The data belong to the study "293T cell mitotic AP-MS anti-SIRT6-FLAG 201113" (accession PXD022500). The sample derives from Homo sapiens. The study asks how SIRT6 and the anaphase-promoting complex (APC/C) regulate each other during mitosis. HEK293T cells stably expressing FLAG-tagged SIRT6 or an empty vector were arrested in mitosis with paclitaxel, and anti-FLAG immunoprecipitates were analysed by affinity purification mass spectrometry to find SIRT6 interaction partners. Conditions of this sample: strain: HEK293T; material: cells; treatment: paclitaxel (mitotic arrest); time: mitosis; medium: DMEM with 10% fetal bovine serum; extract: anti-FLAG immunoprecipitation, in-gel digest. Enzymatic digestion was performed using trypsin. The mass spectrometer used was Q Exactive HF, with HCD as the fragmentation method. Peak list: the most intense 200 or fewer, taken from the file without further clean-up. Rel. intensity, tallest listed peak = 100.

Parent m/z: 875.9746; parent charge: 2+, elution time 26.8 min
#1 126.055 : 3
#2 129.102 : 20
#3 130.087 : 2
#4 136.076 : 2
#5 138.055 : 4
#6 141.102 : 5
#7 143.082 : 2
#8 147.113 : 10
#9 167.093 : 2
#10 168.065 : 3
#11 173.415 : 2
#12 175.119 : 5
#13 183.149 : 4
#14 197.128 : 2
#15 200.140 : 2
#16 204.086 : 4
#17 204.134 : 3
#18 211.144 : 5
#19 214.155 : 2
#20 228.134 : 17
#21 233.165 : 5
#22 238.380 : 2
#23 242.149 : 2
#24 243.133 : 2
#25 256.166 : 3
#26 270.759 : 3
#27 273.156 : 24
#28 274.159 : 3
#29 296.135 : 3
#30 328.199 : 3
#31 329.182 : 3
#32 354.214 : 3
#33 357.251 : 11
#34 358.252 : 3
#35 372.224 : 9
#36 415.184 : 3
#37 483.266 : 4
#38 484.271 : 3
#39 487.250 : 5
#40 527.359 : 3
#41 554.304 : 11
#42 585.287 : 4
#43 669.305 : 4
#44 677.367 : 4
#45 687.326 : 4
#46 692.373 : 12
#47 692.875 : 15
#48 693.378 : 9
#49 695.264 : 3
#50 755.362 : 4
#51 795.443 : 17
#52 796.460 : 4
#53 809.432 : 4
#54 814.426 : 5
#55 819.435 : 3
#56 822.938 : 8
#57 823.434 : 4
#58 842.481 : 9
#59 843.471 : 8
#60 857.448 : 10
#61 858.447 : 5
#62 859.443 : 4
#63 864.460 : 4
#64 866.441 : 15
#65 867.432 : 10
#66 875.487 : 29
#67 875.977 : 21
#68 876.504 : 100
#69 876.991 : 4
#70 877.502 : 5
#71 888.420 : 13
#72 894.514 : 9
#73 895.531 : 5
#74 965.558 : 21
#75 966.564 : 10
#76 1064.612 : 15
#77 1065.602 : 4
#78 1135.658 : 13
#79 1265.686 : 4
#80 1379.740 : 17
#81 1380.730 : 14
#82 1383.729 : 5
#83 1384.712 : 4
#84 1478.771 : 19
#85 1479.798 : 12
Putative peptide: (cam)-SKVDEAVAVLQAHQAK
Confidence in the match: toss-up, 50%
Not ruled out: SK(cam)VDEAVAVLQAHQAK (long shot, 25%)
Same sequence; the site is what is uncertain.
Precursor neutral mass: 1749.935 Da
Marked peaks for the leading candidate: 273.156 = b2+, 965.558 = y9+, 875.977 = prec++, 129.102 = y1-H2O+, 1478.771 = y14+, 795.443 = y7+, 1379.740 = y13+, 1064.612 = y10+, 1135.658 = y11+, 554.304 = y5+, 857.448 = b8+, 966.564 = y9+ isotope, 147.113 = y1+, 372.224 = b3+, 894.514 = y8+, 858.447 = b8+ isotope, 487.250 = b4+, 687.326 = b6+, 859.443 = b8+ 2nd isotope, 483.266 = y4+, 329.182 = y3-NH3+, 328.199 = y3-H2O+, 274.159 = b2+ isotope, 415.184 = internal VDEA, 354.214 = b3-H2O+, 214.155 = internal LQ-CO, 242.149 = internal LQ, 200.140 = y2-H2O+, 130.087 = y1-NH3+